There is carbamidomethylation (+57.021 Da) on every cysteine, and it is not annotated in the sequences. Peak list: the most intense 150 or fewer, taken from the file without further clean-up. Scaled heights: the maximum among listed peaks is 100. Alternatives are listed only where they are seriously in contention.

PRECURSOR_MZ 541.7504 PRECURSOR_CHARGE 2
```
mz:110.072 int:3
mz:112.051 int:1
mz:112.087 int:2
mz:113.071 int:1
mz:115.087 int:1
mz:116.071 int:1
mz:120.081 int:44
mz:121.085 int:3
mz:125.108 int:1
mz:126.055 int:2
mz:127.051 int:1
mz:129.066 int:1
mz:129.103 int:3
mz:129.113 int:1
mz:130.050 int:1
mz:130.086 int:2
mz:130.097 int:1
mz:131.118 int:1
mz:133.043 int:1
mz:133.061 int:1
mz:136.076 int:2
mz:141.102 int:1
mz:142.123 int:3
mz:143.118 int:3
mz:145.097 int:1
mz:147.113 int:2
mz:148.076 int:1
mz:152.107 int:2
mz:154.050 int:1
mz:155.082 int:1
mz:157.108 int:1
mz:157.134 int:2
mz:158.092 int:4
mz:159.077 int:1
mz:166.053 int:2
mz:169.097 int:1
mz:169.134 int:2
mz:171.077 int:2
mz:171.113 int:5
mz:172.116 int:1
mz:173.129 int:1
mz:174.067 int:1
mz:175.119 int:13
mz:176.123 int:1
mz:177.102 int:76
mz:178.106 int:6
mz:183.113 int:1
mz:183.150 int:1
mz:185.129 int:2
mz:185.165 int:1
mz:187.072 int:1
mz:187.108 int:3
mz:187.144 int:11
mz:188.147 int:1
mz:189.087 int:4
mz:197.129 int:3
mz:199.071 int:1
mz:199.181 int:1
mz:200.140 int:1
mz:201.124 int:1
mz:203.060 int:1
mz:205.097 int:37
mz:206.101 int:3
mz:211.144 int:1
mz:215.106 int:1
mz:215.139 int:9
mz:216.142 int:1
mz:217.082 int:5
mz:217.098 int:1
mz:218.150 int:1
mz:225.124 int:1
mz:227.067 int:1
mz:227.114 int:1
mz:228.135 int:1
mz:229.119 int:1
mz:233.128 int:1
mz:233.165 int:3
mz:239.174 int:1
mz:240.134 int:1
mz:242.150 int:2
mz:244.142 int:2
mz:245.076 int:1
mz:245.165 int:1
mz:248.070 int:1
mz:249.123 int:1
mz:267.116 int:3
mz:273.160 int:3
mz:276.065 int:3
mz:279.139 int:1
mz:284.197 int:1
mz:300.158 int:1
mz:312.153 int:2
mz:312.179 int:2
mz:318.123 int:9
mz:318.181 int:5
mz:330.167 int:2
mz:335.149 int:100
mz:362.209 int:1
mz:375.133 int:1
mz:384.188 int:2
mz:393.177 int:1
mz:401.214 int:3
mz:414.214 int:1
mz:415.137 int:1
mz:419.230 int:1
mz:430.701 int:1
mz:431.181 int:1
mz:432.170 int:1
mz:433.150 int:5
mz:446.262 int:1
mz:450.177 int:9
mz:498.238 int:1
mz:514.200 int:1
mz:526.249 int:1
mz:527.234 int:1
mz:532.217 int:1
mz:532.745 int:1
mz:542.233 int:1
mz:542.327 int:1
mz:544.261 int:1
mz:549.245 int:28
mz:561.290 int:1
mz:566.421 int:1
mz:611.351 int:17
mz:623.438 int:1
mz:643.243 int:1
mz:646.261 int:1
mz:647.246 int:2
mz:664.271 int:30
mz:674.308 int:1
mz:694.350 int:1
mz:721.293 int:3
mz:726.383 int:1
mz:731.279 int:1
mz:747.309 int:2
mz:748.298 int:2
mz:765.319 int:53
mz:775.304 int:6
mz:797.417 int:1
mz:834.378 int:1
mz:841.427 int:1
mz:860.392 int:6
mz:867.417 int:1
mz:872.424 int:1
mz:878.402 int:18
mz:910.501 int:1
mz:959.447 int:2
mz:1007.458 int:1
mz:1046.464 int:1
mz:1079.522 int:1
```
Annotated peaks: 112.087 is immonium R-NH3, 120.081 is immonium F, 121.085 is immonium F 13C, 129.113 is immonium R, 133.043 is immonium C(cam), 157.108 is y1-H2O, 158.092 is y1-NH3, 175.119 is y1, 176.123 is y1 13C, 177.102 is a2, 178.106 is a2 13C, 187.144 is internal-LT-CO, 188.147 is internal-LT-CO 13C, 189.087 is internal-TD-CO, 197.129 is internal-LT-H2O, 199.071 is internal-TD-H2O, 205.097 is b2, 206.101 is b2 13C, 215.139 is internal-LT, 216.142 is internal-LT 13C, 217.082 is internal-TD, 248.070 is internal-DC-CO, 276.065 is internal-DC, 312.153 is internal-LTD-H2O, 318.123 is y2-NH3, 318.181 is b3, 330.167 is internal-LTD, 335.149 is y2, 362.209 is internal-FLT, 375.133 is internal-VDC, 401.214 is b4-H2O, 419.230 is b4, 430.701 is y7-H2O++, 432.170 is y3-H2O, 433.150 is y3-NH3, 450.177 is y3, 532.217 is y4-NH3, 532.745 is parent-H2O++, 549.245 is y4, 646.261 is y5-H2O, 647.246 is y5-NH3, 664.271 is y5, 747.309 is y6-H2O, 748.298 is y6-NH3, 765.319 is y6, 860.392 is y7-H2O, 878.402 is y7, 1007.458 is y8-H2O
Assignment: GFLTDVDCR (secure, 99%)
Modifications: only the fixed ones | Calculated monoisotopic mass: 1081.4862 Da | Precursor error: +0.0 ppm | Residues the ladder does not order: G1-F2

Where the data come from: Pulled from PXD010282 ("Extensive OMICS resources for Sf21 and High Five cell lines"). The study covers Spodoptera frugiperda and Trichoplusia ni. Conditions of this sample: strain: Sf21; material: cells; extract: tryptic peptides, high pH reversed-phase prefractionated; method: MaxQuant Andromeda peak list, HCD FTMS. Protein digestion was performed with trypsin. Fragments with a clear isotope pattern were recalculated as singly charged ions.